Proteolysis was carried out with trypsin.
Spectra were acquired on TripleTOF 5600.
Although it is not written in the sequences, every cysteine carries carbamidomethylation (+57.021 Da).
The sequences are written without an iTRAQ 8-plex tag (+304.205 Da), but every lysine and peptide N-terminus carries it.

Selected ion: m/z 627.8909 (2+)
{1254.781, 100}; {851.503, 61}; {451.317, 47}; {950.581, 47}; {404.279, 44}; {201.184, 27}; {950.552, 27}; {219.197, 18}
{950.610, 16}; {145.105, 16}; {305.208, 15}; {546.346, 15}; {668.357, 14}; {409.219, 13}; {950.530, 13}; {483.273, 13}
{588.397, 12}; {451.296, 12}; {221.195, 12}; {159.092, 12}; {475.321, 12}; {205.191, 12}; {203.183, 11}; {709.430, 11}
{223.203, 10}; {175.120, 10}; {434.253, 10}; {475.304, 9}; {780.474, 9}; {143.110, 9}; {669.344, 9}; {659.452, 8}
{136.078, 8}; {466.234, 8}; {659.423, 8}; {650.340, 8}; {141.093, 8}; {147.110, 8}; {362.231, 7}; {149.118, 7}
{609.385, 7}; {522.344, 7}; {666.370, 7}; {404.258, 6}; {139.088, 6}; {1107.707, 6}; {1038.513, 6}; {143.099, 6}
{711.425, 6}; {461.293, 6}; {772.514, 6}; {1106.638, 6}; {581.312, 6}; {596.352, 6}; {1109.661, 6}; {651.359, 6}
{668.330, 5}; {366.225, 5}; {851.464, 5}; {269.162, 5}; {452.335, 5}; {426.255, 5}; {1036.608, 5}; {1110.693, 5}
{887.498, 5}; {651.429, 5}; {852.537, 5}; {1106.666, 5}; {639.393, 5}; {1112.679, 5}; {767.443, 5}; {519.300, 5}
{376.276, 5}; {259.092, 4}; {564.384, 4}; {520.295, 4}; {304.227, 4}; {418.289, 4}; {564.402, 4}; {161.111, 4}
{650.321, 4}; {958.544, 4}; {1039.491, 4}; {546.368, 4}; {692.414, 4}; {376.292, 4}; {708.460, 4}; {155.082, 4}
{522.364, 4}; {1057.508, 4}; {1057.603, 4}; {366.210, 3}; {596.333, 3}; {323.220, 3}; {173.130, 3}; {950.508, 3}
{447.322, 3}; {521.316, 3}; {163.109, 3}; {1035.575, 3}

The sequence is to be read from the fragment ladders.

A precursor at m/z 627.8909 with charge 2+ means a neutral mass of 1253.767 Da.

Beginning at water plus a proton (19.018), read the y ions from the C-terminus:
y1 175.120: +156.102 = R
y 483.273: +308.153 = an open gap
y 596.352: +113.079 = L/I
y 709.430: +113.078 = L/I
y 780.474: +71.044 = A
y 851.503: +71.029 = A
From: last y ion; to: whole peptide (MH+); difference: 403.27 = V with the terminal +304.21

b-ion series, N-terminus onward, starting at 1.007 (a proton):
b1 404.279: +403.272 = V with the terminal +304.21
b2 475.321: +71.042 = A
b3 546.346: +71.025 = A
b5 772.514: +226.168 = a mass that would fit L/I + L/I

These steps get as far as VAALL<308.153>R, leaving the gaps open. Any L could be I.

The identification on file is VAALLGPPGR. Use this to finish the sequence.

308.153: GPPG, 308.148 by calculation
The whole peptide comes to 1253.776 Da, against 1253.767 measured.

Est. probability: 99%
Fragment matches:
mz,ion
175.120,y1+
483.273,y5+
596.352,y6+
709.430,y7+
780.474,y8+
851.503,y9+
426.255,y9++
404.279,b1+
475.321,b2+
546.346,b3+
659.452,b4+
772.514,b5+
409.219,y4-NH3+
466.234,y5-NH3+
692.414,y7-NH3+
376.292,a1+
447.322,a2+
1254.781,p+